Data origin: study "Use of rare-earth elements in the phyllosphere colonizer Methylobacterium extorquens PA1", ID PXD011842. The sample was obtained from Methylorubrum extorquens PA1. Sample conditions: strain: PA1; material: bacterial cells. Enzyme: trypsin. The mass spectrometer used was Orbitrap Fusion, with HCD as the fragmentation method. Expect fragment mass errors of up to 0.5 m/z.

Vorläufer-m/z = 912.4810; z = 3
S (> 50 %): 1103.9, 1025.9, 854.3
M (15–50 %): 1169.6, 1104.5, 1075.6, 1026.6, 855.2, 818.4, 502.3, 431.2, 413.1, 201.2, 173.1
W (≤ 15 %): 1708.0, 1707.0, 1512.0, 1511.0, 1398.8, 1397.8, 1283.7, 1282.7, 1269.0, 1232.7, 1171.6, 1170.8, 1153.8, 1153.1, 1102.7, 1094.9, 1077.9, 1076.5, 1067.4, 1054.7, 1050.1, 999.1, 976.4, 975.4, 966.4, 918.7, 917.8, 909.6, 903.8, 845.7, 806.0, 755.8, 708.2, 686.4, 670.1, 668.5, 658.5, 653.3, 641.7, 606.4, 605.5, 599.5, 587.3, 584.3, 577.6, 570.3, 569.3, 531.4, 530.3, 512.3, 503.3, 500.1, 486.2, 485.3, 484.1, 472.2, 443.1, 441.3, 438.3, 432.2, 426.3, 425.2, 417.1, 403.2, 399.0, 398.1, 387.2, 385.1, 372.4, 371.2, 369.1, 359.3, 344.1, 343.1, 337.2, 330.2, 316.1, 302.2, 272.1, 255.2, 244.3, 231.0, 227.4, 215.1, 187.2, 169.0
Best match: SLDDVGVTELPVLDIDHVNVGPYIR (0.99)
Calculated monoisotopic mass: 2734.4178 Da
Error: +1.2 ppm
Bonds covered: 15 of 24
Species: Methylorubrum extorquens
Order taken from the database: S1-L2, E9-L10, P11-V12, H17-V18, N19-V20, G21-R25
Fragment matches:
173.1,a2
201.2,b2
316.1,b3
403.2,a4
413.1,b4-H2O
431.2,b4
432.2,b4 13C
502.3,a5
512.3,b5-H2O
569.3,b6-H2O
570.3,b6-H2O 13C
587.3,b6
605.5,y5
606.4,y5 13C
686.4,b7
755.8,y13++
818.4,y7
854.3,y15++
975.4,y17++
1025.9,y18++
1054.7,y9
1075.6,y19++
1094.9,b21++ or y20-H2O++
1103.9,y20++
1153.1,y21++
1169.6,y10
1170.8,y10 13C
1282.7,y11
1397.8,y12
1398.8,y12 13C
1707.0,y15